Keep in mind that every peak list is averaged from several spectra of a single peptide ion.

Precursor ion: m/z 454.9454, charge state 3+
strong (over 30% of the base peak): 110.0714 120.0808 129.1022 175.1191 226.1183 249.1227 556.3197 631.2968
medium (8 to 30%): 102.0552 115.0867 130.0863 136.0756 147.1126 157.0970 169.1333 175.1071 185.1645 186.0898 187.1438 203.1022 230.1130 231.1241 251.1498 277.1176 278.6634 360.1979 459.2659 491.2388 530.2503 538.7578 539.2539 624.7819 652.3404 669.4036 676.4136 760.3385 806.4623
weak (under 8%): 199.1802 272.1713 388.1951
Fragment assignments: 175.1191 -> y1 | 360.1979 -> y3 | 459.2659 -> y4 | 556.3197 -> y5 | 278.6634 -> y5 2+ | 669.4036 -> y6 | 806.4623 -> y7 | 203.1022 -> b2 | 676.4136 -> b6-H2O | 175.1071 -> a2 | 110.0714 -> imm(H)
Sequence: TTILKHLPVGQR
Posterior probability: 0.99
Modifications: none | Molecular formula: C61H107N19O16 | Protein: Argininosuccinate synthase (argG, P0A6E4) | Position in protein: 2-13 | Taxon: Escherichia coli | Residues the ladder does not order: I3-K5, G10-Q11

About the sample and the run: Source species: Escherichia coli. Acquired with HCD fragmentation.